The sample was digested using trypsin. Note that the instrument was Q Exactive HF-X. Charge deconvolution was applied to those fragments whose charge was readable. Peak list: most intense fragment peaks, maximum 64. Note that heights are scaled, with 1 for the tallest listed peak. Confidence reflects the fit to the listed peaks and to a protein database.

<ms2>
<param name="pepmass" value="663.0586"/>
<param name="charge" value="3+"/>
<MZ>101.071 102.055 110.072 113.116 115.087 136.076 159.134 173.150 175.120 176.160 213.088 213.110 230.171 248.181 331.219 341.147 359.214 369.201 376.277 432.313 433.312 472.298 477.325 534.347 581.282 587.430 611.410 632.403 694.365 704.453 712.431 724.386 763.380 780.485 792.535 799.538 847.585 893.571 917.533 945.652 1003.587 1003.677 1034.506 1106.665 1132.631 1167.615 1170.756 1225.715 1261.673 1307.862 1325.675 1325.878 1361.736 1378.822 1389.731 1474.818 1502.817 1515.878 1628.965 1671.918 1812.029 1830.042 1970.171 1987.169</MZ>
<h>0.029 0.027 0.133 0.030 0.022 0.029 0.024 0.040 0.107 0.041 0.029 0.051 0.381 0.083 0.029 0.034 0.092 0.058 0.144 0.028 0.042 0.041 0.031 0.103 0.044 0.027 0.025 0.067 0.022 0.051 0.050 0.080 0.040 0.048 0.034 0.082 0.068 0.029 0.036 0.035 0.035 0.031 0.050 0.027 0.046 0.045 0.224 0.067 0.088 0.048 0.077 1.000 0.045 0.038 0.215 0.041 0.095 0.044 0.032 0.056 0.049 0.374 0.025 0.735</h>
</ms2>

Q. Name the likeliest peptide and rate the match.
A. (+229.16)-ELHDAMK(+229.16)GLGTK(+229.16) [99%]

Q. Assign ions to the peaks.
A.
- parent, 1987.169
- intact tag, 230.171
- y1, 376.277
- imm H, 110.072
- y3, 534.347
- b1, 359.214
- b4, 724.386
- y8(2+), 632.403
- y5, 704.453
- y10, 1515.878
- b2, 472.298
- y9, 1378.822
- y11, 1628.965
- y2, 477.325
- a1, 331.219
- imm E, 102.055

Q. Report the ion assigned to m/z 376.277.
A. Identity of m/z 376.277: y1 - the last residue (K), charge 1+.